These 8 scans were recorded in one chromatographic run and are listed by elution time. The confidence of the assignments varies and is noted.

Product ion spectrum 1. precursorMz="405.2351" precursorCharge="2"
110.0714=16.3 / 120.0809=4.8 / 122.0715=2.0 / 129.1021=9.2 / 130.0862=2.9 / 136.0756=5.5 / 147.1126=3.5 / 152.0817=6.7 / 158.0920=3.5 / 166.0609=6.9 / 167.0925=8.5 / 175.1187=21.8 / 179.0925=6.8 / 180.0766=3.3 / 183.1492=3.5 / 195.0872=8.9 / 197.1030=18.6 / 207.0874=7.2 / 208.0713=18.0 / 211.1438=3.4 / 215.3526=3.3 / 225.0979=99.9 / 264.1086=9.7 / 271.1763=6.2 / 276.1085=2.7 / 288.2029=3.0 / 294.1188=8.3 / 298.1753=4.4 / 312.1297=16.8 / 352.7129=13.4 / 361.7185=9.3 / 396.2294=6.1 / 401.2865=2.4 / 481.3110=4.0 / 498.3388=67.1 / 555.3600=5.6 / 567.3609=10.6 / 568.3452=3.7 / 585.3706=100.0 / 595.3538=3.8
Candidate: SHSPILR
Certainty: almost certain
Mass error: +0.1 ppm
Order taken from the database: none
Ion assignments:
110.0714=16.3 <imm. H> / 120.0809=4.8 <?> / 122.0715=2.0 <?> / 129.1021=9.2 <?> / 130.0862=2.9 <?> / 136.0756=5.5 <?> / 147.1126=3.5 <?> / 152.0817=6.7 <?> / 158.0920=3.5 <y1-NH3> / 166.0609=6.9 <?> / 167.0925=8.5 <?> / 175.1187=21.8 <y1> / 179.0925=6.8 <?> / 180.0766=3.3 <?> / 183.1492=3.5 <int(PI-CO)> / 195.0872=8.9 <?> / 197.1030=18.6 <a2> / 207.0874=7.2 <b2-H2O> / 208.0713=18.0 <?> / 211.1438=3.4 <int(PI)> / 215.3526=3.3 <?> / 225.0979=99.9 <b2> / 264.1086=9.7 <?> / 271.1763=6.2 <y2-NH3> / 276.1085=2.7 <?> / 288.2029=3.0 <y2> / 294.1188=8.3 <b3-H2O> / 298.1753=4.4 <int(SPI)> / 312.1297=16.8 <b3> / 352.7129=13.4 <y6-H2O 2+> / 361.7185=9.3 <y6 2+> / 396.2294=6.1 <precursor-H2O 2+> / 401.2865=2.4 <y3> / 481.3110=4.0 <y4-NH3> / 498.3388=67.1 <y4> / 555.3600=5.6 <?> / 567.3609=10.6 <y5-H2O> / 568.3452=3.7 <y5-NH3> / 585.3706=100.0 <y5> / 595.3538=3.8 <?>

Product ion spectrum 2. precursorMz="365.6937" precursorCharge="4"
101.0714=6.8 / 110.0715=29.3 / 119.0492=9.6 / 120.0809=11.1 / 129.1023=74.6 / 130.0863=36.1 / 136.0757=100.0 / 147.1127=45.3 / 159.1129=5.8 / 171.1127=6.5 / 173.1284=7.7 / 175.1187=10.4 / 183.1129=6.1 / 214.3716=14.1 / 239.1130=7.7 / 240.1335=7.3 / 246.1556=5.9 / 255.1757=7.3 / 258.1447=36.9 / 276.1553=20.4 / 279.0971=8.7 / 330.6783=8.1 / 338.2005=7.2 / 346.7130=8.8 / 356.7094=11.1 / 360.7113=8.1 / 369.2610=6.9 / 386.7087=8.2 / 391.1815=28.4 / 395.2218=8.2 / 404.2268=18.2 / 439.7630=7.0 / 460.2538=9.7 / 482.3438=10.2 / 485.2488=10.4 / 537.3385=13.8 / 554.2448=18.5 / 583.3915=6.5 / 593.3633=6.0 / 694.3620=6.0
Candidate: IKNHQVSVYDEK
Certainty: almost certain
Mass error: -0.7 ppm
Order taken from the database: I1-V6
Ion assignments:
101.0714=6.8 <imm. Q> / 110.0715=29.3 <imm. H> / 119.0492=9.6 <?> / 120.0809=11.1 <?> / 129.1023=74.6 <y1-H2O> / 130.0863=36.1 <y1-NH3> / 136.0757=100.0 <imm. Y> / 147.1127=45.3 <y1> / 159.1129=5.8 <?> / 171.1127=6.5 <?> / 173.1284=7.7 <?> / 175.1187=10.4 <?> / 183.1129=6.1 <?> / 214.3716=14.1 <?> / 239.1130=7.7 <?> / 240.1335=7.3 <?> / 246.1556=5.9 <?> / 255.1757=7.3 <?> / 258.1447=36.9 <y2-H2O> / 276.1553=20.4 <y2> / 279.0971=8.7 <int(YD)> / 330.6783=8.1 <?> / 338.2005=7.2 <?> / 346.7130=8.8 <?> / 356.7094=11.1 <?> / 360.7113=8.1 <b6 2+> / 369.2610=6.9 <?> / 386.7087=8.2 <?> / 391.1815=28.4 <y3> / 395.2218=8.2 <b7-H2O 2+> / 404.2268=18.2 <b7 2+> / 439.7630=7.0 <?> / 460.2538=9.7 <?> / 482.3438=10.2 <?> / 485.2488=10.4 <?> / 537.3385=13.8 <?> / 554.2448=18.5 <y4> / 583.3915=6.5 <?> / 593.3633=6.0 <?> / 694.3620=6.0 <?>

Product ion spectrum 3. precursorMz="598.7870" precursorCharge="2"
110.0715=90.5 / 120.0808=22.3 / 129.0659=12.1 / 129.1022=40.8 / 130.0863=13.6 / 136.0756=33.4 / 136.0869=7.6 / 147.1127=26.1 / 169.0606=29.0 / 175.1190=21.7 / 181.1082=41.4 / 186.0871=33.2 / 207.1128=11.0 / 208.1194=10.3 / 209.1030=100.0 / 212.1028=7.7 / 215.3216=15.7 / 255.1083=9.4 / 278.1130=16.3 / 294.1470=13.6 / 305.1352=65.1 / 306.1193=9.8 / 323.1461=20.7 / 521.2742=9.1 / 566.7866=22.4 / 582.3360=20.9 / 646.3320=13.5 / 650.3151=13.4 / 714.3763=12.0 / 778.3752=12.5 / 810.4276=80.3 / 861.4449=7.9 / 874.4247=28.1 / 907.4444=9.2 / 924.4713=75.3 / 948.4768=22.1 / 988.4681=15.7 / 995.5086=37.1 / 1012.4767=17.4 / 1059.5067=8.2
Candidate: HANPMPNLM[Oxidation]R
Certainty: highly likely
Mass error: +0.3 ppm
Order taken from the database: P4-M5, P6-M9
Ion assignments:
110.0715=90.5 <imm. H> / 120.0808=22.3 <?> / 129.0659=12.1 <?> / 129.1022=40.8 <?> / 130.0863=13.6 <?> / 136.0756=33.4 <?> / 136.0869=7.6 <?> / 147.1127=26.1 <?> / 169.0606=29.0 <?> / 175.1190=21.7 <y1> / 181.1082=41.4 <a2> / 186.0871=33.2 <?> / 207.1128=11.0 <?> / 208.1194=10.3 <?> / 209.1030=100.0 <b2> / 212.1028=7.7 <?> / 215.3216=15.7 <?> / 255.1083=9.4 <?> / 278.1130=16.3 <?> / 294.1470=13.6 <?> / 305.1352=65.1 <b3-H2O> / 306.1193=9.8 <b3-NH3> / 323.1461=20.7 <b3> / 521.2742=9.1 <?> / 566.7866=22.4 <precursor-CH4SO 2+> / 582.3360=20.9 <y5-CH4SO> / 646.3320=13.5 <y5> / 650.3151=13.4 <?> / 714.3763=12.0 <?> / 778.3752=12.5 <?> / 810.4276=80.3 <y7-CH4SO> / 861.4449=7.9 <?> / 874.4247=28.1 <y7> / 907.4444=9.2 <?> / 924.4713=75.3 <y8-CH4SO> / 948.4768=22.1 <?> / 988.4681=15.7 <y8> / 995.5086=37.1 <y9-CH4SO> / 1012.4767=17.4 <?> / 1059.5067=8.2 <y9>

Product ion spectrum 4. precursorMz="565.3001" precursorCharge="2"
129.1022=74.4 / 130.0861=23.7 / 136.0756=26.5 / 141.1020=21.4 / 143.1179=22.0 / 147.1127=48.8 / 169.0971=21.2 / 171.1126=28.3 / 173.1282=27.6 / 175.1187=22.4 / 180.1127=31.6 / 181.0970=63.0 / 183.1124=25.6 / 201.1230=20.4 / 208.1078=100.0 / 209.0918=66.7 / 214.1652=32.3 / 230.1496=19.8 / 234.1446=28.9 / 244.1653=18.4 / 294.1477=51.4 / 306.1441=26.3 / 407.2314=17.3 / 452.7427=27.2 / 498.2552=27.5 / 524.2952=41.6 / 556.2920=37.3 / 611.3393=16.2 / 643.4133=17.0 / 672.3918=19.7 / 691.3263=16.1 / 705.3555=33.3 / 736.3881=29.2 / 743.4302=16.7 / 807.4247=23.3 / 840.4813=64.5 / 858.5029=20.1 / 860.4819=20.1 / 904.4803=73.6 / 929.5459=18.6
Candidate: QPPASELIM[Oxidation]K
Certainty: almost certain
Mass error: +0.7 ppm
Order taken from the database: Q1-P2, S5-L7
Ion assignments:
129.1022=74.4 <y1-H2O> / 130.0861=23.7 <y1-NH3> / 136.0756=26.5 <?> / 141.1020=21.4 <int(PA-CO)> / 143.1179=22.0 <?> / 147.1127=48.8 <y1> / 169.0971=21.2 <int(PA)> / 171.1126=28.3 <?> / 173.1282=27.6 <?> / 175.1187=22.4 <?> / 180.1127=31.6 <?> / 181.0970=63.0 <?> / 183.1124=25.6 <?> / 201.1230=20.4 <?> / 208.1078=100.0 <b2-H2O> / 209.0918=66.7 <b2-NH3> / 214.1652=32.3 <?> / 230.1496=19.8 <y2-CH4SO> / 234.1446=28.9 <?> / 244.1653=18.4 <?> / 294.1477=51.4 <y2> / 306.1441=26.3 <b3-NH3> / 407.2314=17.3 <y3> / 452.7427=27.2 <y8 2+> / 498.2552=27.5 <int(PASEL)> / 524.2952=41.6 <?> / 556.2920=37.3 <precursor-H2O 2+> / 611.3393=16.2 <int(PASELI)> / 643.4133=17.0 <?> / 672.3918=19.7 <y6-CH4SO> / 691.3263=16.1 <?> / 705.3555=33.3 <b7-H2O> / 736.3881=29.2 <y6> / 743.4302=16.7 <y7-CH4SO> / 807.4247=23.3 <y7> / 840.4813=64.5 <y8-CH4SO> / 858.5029=20.1 <?> / 860.4819=20.1 <?> / 904.4803=73.6 <y8> / 929.5459=18.6 <?>

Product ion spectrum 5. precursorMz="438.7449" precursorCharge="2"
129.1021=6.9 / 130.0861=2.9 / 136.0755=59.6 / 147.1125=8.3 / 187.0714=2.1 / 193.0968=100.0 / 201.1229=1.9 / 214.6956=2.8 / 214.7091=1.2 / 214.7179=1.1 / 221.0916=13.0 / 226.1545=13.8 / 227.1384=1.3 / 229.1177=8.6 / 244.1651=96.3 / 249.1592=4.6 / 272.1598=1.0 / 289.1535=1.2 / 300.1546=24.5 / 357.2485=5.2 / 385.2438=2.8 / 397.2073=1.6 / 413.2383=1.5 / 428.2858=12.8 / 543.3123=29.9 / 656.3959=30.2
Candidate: GYIDALPK
Certainty: almost certain
Mass error: -0.0 ppm
Order taken from the database: G1-Y2
Ion assignments:
129.1021=6.9 <y1-H2O> / 130.0861=2.9 <y1-NH3> / 136.0755=59.6 <imm. Y> / 147.1125=8.3 <y1> / 187.0714=2.1 <int(DA)> / 193.0968=100.0 <a2> / 201.1229=1.9 <int(ID-CO)> / 214.6956=2.8 <?> / 214.7091=1.2 <?> / 214.7179=1.1 <?> / 221.0916=13.0 <b2> / 226.1545=13.8 <y2-H2O> / 227.1384=1.3 <y2-NH3> / 229.1177=8.6 <int(ID)> / 244.1651=96.3 <y2> / 249.1592=4.6 <?> / 272.1598=1.0 <y5 2+> / 289.1535=1.2 <?> / 300.1546=24.5 <int(IDA)> / 357.2485=5.2 <y3> / 385.2438=2.8 <?> / 397.2073=1.6 <int(DALP)> / 413.2383=1.5 <int(IDAL)> / 428.2858=12.8 <y4> / 543.3123=29.9 <y5> / 656.3959=30.2 <y6>

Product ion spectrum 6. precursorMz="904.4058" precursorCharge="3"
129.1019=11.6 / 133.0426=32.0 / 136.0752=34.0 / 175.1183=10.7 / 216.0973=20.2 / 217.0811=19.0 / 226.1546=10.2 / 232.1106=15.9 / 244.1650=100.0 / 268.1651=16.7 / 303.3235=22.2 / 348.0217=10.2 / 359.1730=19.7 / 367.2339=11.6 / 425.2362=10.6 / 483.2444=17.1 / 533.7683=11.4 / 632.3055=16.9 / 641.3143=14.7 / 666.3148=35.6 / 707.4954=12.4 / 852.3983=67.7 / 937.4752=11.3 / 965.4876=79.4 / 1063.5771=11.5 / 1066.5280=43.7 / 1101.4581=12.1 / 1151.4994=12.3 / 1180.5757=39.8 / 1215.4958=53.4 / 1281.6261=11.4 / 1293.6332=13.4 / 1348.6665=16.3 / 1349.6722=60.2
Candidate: RPPEGEWLTNTSQGGSMDYM[Oxidation]DVPK
Certainty: about even
Lower-ranked matches: RPPEGEWLTNTSQGGSM[Oxidation]DYMDVPK (less likely)
Same sequence; the site is what is uncertain.
Ion assignments for the leading candidate:
129.1019=11.6 <y1-H2O> / 133.0426=32.0 <?> / 136.0752=34.0 <imm. Y> / 175.1183=10.7 <?> / 216.0973=20.2 <int(TN)> / 217.0811=19.0 <?> / 226.1546=10.2 <y2-H2O> / 232.1106=15.9 <?> / 244.1650=100.0 <y2> / 268.1651=16.7 <?> / 303.3235=22.2 <?> / 348.0217=10.2 <?> / 359.1730=19.7 <?> / 367.2339=11.6 <?> / 425.2362=10.6 <?> / 483.2444=17.1 <b8 2+> / 533.7683=11.4 <b9 2+> / 632.3055=16.9 <b11-H2O 2+> / 641.3143=14.7 <b11 2+> / 666.3148=35.6 <b6> / 707.4954=12.4 <?> / 852.3983=67.7 <b7> / 937.4752=11.3 <?> / 965.4876=79.4 <b8> / 1063.5771=11.5 <?> / 1066.5280=43.7 <b9> / 1101.4581=12.1 <y9> / 1151.4994=12.3 <y11-CH4SO> / 1180.5757=39.8 <b10> / 1215.4958=53.4 <y11> / 1281.6261=11.4 <b11> / 1293.6332=13.4 <?> / 1348.6665=16.3 <?> / 1349.6722=60.2 <?>

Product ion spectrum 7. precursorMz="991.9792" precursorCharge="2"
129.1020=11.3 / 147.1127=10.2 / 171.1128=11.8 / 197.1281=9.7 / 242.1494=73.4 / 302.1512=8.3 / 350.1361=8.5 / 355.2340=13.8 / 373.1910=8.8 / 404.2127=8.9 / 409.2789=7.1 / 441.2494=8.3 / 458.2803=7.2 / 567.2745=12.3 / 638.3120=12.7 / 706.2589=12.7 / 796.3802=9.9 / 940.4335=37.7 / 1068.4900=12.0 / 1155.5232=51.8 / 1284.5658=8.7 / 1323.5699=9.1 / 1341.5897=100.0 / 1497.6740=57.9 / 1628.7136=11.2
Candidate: GLALMGVGESTGNSAAYDAAK
Certainty: almost certain
Mass error: +1.2 ppm
Order taken from the database: G1-L2, G6-V7, T11-N13, S14-A15, D18-A20
Ion assignments:
129.1020=11.3 <y1-H2O> / 147.1127=10.2 <y1> / 171.1128=11.8 <b2> / 197.1281=9.7 <?> / 242.1494=73.4 <b3> / 302.1512=8.3 <int(LMG)> / 350.1361=8.5 <int(AYD)> / 355.2340=13.8 <b4> / 373.1910=8.8 <int(ALMG)> / 404.2127=8.9 <y4> / 409.2789=7.1 <?> / 441.2494=8.3 <?> / 458.2803=7.2 <?> / 567.2745=12.3 <y5> / 638.3120=12.7 <y6> / 706.2589=12.7 <?> / 796.3802=9.9 <y8> / 940.4335=37.7 <?> / 1068.4900=12.0 <y11> / 1155.5232=51.8 <y12> / 1284.5658=8.7 <y13> / 1323.5699=9.1 <y14-H2O> / 1341.5897=100.0 <y14> / 1497.6740=57.9 <y16> / 1628.7136=11.2 <y17>

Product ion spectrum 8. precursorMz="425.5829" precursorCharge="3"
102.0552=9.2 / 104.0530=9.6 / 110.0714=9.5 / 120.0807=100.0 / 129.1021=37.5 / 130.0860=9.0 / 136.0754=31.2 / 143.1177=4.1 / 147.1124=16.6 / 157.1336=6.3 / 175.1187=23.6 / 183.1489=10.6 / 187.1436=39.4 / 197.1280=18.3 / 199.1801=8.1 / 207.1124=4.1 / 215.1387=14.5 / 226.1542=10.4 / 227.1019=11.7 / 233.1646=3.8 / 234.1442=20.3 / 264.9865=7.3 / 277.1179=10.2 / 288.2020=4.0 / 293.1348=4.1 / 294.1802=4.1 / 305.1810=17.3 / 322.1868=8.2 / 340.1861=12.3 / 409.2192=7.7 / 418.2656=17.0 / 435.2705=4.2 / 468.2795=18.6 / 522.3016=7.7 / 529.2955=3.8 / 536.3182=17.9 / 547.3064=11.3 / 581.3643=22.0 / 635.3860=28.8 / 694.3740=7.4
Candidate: KPEIIFEIASK
Certainty: about even
Lower-ranked matches: KPELIFEIASK (about even)
The I/L forms fit the peaks equally well.
Ion assignments for the leading candidate:
102.0552=9.2 <imm. E> / 104.0530=9.6 <?> / 110.0714=9.5 <?> / 120.0807=100.0 <imm. F> / 129.1021=37.5 <y1-H2O> / 130.0860=9.0 <y1-NH3> / 136.0754=31.2 <?> / 143.1177=4.1 <?> / 147.1124=16.6 <y1> / 157.1336=6.3 <?> / 175.1187=23.6 <?> / 183.1489=10.6 <?> / 187.1436=39.4 <?> / 197.1280=18.3 <?> / 199.1801=8.1 <?> / 207.1124=4.1 <?> / 215.1387=14.5 <?> / 226.1542=10.4 <b2> / 227.1019=11.7 <int(PE)> / 233.1646=3.8 <?> / 234.1442=20.3 <y2> / 264.9865=7.3 <?> / 277.1179=10.2 <int(FE)> / 288.2020=4.0 <?> / 293.1348=4.1 <?> / 294.1802=4.1 <?> / 305.1810=17.3 <y3> / 322.1868=8.2 <?> / 340.1861=12.3 <int(PEI)> / 409.2192=7.7 <?> / 418.2656=17.0 <y4> / 435.2705=4.2 <?> / 468.2795=18.6 <b4> / 522.3016=7.7 <?> / 529.2955=3.8 <y5-H2O> / 536.3182=17.9 <?> / 547.3064=11.3 <y5> / 581.3643=22.0 <b5> / 635.3860=28.8 <?> / 694.3740=7.4 <y6>

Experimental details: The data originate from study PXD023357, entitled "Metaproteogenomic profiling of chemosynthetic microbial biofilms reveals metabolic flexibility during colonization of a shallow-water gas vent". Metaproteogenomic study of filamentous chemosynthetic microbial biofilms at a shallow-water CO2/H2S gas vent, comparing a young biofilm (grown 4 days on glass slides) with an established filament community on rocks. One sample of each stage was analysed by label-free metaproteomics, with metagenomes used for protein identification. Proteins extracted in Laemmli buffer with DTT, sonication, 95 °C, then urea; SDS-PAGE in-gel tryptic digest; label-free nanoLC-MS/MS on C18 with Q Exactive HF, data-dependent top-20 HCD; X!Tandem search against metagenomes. Sample details: organism: microbial mat metagenome (Epsilon- and Gammaproteobacteria); material: filamentous microbial biofilm; setting: shallow-water marine gas vent, about 3 m depth; extract: total protein, Laemmli buffer and urea, in-gel trypsin digest; method: label-free nanoLC-MS/MS, C18, Q Exactive HF, data-dependent acquisition. enzyme=trypsin.